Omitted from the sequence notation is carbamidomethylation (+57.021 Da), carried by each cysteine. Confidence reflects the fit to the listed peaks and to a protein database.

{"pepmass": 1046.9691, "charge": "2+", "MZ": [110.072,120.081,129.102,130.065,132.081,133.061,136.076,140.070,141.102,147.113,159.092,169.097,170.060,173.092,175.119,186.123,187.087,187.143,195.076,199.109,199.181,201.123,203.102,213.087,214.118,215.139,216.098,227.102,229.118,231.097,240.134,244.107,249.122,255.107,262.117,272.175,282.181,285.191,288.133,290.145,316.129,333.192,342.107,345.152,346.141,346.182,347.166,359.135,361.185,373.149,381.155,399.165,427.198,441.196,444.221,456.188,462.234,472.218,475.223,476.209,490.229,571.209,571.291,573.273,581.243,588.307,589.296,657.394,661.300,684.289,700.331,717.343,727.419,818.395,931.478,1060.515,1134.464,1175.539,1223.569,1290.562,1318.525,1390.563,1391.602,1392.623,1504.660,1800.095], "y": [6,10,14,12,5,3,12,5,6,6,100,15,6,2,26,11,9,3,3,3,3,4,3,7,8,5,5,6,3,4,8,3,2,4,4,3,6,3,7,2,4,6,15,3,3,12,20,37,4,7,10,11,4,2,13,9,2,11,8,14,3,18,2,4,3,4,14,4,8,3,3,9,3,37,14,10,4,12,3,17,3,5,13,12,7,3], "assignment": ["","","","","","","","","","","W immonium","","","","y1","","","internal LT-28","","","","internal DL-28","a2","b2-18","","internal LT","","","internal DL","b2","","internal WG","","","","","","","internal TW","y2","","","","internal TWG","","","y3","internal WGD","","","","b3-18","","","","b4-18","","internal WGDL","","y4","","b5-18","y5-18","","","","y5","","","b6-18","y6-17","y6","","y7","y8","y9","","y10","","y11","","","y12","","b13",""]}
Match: ETWGDLTDDEITQLEGN(deam)R
Est. probability: 0.99
Calculated monoisotopic mass: 2091.9233 Da
Precursor mass error: +0.2 ppm
Explained intensity: 57%
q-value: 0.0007
Observed mass: 2091.924 Da

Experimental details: Digestion of the proteins employed trypsin. Spectra from Q Exactive. The software merged each recognised isotope cluster into one peak at charge 1.